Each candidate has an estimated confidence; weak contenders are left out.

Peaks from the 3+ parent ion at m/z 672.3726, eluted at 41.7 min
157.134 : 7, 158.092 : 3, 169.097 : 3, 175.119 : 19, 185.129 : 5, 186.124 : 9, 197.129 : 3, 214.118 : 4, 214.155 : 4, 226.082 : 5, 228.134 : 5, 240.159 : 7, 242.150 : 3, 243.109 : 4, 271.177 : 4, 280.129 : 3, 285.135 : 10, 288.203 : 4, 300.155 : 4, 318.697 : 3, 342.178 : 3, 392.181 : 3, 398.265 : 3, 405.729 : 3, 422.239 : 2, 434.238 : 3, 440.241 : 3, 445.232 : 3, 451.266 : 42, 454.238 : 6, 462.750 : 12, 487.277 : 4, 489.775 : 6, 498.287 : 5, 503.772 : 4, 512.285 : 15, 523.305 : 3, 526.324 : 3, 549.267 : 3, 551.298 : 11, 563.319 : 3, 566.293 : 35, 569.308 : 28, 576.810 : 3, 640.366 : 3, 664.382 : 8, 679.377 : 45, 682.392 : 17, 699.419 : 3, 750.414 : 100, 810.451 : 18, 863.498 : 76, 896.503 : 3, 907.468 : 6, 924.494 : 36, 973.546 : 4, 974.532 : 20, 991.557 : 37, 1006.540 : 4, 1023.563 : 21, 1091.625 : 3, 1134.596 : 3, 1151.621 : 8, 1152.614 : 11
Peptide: RFHKLQ(+0.98)NVQIALDYLR
Estimated probability: 70%
Not ruled out: RFHKLQN(+0.98)VQIALDYLR (25%)
Same sequence; the site is what is uncertain.
Observed mass: 2014.096 Da
Ion assignments under the best match:
157.134 : 7 (internal IA-CO), 158.092 : 3 (y1-NH3), 169.097 : 3 (n/a), 175.119 : 19 (y1), 185.129 : 5 (internal IA), 186.124 : 9 (internal NV-CO), 197.129 : 3 (n/a), 214.118 : 4 (internal NV), 214.155 : 4 (internal QI-CO), 226.082 : 5 (n/a), 228.134 : 5 (internal VQ), 240.159 : 7 (n/a), 242.150 : 3 (internal QI), 243.109 : 4 (n/a), 271.177 : 4 (y2-NH3), 280.129 : 3 (n/a), 285.135 : 10 (internal FH), 288.203 : 4 (y2), 300.155 : 4 (internal ALD), 318.697 : 3 (n/a), 342.178 : 3 (internal NVQ), 392.181 : 3 (internal LDY), 398.265 : 3 (n/a), 405.729 : 3 (n/a), 422.239 : 2 (n/a), 434.238 : 3 (y3-NH3), 440.241 : 3 (n/a), 445.232 : 3 (n/a), 451.266 : 42 (y3), 454.238 : 6 (n/a), 462.750 : 12 (n/a), 487.277 : 4 (y8-H2O++), 489.775 : 6 (n/a), 498.287 : 5 (n/a), 503.772 : 4 (n/a), 512.285 : 15 (n/a), 523.305 : 3 (n/a), 526.324 : 3 (n/a), 549.267 : 3 (y4-NH3), 551.298 : 11 (n/a), 563.319 : 3 (n/a), 566.293 : 35 (y4), 569.308 : 28 (n/a), 576.810 : 3 (n/a), 640.366 : 3 (n/a), 664.382 : 8 (n/a), 679.377 : 45 (y5), 682.392 : 17 (n/a), 699.419 : 3 (n/a), 750.414 : 100 (y6), 810.451 : 18 (n/a), 863.498 : 76 (y7), 896.503 : 3 (n/a), 907.468 : 6 (n/a), 924.494 : 36 (n/a), 973.546 : 4 (y8-H2O), 974.532 : 20 (y8-NH3), 991.557 : 37 (y8), 1006.540 : 4 (n/a), 1023.563 : 21 (n/a), 1091.625 : 3 (n/a), 1134.596 : 3 (n/a), 1151.621 : 8 (n/a), 1152.614 : 11 (n/a)

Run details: Species of origin: Homo sapiens. Experimental condition: material: protein complex of calmodulin and plectin actin-binding domain; treatment: cross-linking with DSS (disuccinimidyl suberate); method: LC-MS/MS, Q Exactive. Ions fragmented via HCD.